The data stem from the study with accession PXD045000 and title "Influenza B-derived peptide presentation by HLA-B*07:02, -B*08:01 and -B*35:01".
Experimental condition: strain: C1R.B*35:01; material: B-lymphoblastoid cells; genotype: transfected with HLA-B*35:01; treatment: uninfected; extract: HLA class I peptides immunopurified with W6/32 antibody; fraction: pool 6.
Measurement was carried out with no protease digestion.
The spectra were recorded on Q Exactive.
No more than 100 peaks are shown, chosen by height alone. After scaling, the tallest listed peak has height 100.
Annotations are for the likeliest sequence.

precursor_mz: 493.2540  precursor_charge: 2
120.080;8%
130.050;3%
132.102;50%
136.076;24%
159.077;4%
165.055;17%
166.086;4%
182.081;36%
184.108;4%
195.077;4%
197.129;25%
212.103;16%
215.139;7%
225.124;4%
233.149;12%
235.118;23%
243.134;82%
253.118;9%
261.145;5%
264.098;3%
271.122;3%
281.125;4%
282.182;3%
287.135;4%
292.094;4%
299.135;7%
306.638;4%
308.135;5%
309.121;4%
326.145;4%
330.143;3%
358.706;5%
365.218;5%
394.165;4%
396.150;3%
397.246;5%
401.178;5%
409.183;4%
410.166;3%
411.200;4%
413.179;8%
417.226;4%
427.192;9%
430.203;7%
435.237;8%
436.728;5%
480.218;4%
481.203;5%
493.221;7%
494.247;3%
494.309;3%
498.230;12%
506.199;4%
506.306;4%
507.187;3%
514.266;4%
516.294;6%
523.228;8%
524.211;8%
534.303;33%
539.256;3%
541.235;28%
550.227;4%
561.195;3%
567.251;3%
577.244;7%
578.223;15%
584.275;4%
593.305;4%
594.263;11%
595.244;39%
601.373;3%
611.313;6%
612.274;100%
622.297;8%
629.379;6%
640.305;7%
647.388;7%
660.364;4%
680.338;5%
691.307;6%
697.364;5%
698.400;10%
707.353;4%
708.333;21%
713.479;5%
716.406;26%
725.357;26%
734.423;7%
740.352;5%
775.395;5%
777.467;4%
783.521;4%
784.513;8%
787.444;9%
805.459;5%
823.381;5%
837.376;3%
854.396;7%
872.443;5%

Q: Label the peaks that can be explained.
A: 132.102 is y1+ +L | 261.145 is y2+ +E | 660.364 is y6+ | 212.103 is b2+ +NP | 326.145 is b3+ +N | 413.179 is b4+ +S | 541.235 is b5+ +Q | 612.274 is b6+ +A | 725.357 is b7+ +L | 854.396 is b8+ +E | 243.134 is y2-H2O+ | 195.077 is b2-NH3+ | 308.135 is b3-H2O+ | 309.121 is b3-NH3+ | 396.150 is b4-NH3+ | 523.228 is b5-H2O+ | 524.211 is b5-NH3+ | 594.263 is b6-H2O+ | 595.244 is b6-NH3+ | 707.353 is b7-H2O+ | 708.333 is b7-NH3+ | 837.376 is b8-NH3+ | 184.108 is a2+ | 584.275 is a6+ | 697.364 is a7+ | 281.125 is int PNS-H2O | 287.135 is int SQA | 299.135 is int PNS | 330.143 is int NSQ | 401.178 is int NSQA | 427.192 is int PNSQ | 498.230 is int PNSQA | 611.313 is int PNSQAL

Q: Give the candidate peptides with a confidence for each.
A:
#1 NPNSQALEL | 99%
Likely also present: HPTVVISAY/2 at m/z 493.77, with 182.081 is y1+ | 235.118 is b2+ | 253.118 is y2+ | 435.237 is b4+ | 534.303 is b5+ | 647.388 is b6+ | 734.423 is b7+ | 805.459 is b8+